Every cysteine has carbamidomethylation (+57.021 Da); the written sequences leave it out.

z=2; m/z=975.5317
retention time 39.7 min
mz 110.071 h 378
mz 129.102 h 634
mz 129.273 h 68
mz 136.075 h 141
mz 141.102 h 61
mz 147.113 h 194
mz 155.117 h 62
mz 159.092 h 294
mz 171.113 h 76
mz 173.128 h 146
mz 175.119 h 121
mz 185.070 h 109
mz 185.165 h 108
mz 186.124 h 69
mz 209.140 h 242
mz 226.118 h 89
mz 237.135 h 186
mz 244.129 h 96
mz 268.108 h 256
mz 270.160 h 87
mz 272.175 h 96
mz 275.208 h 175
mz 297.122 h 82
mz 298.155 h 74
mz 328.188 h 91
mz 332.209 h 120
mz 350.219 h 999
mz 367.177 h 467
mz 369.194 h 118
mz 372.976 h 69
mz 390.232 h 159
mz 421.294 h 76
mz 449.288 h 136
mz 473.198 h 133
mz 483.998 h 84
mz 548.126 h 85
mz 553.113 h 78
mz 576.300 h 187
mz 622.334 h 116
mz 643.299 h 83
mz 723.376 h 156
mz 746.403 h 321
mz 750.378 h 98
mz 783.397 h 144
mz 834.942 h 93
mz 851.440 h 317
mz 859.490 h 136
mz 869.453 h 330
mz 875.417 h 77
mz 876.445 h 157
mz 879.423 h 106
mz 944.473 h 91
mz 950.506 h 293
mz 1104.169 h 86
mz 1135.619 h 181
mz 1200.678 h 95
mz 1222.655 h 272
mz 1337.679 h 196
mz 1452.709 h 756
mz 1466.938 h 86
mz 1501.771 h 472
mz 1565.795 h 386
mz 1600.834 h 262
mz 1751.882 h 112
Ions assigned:
y1: 147.113
y2: 275.208
y3: 390.232
y5: 576.300
y7: 746.403
y8: 859.490
y11: 1200.678
y14: 1501.771
y15: 1600.834
y16(2+): 869.453
b3: 350.219
b4: 449.288
b7: 750.378
y1-H2O: 129.102
b3-H2O: 332.209
b12-H2O(2+): 622.334
a2: 185.165
a4: 421.294
immonium H: 110.071
Best hit: VIHVGDEVELLGLGEDKK
Confidence: high, 99%
Runners-up: -
Modifications: none | Calculated monoisotopic mass: 1949.0470 Da | Bonds covered: 10 of 17 | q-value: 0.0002 | Organism: Prevotella intermedia | Neutral mass: 1949.049 Da

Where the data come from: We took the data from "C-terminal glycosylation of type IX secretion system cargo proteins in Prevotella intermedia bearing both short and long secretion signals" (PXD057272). Organism of origin: Prevotella intermedia ATCC 25611 = DSM 20706. Sample conditions: strain: ATCC 25611; medium: brain-heart infusion and tryptic soy broth with hemin, vitamin K and cysteine; time: 24 h growth. The sample was digested using trypsin. Tandem mass spectra were obtained on Orbitrap Fusion Lumos.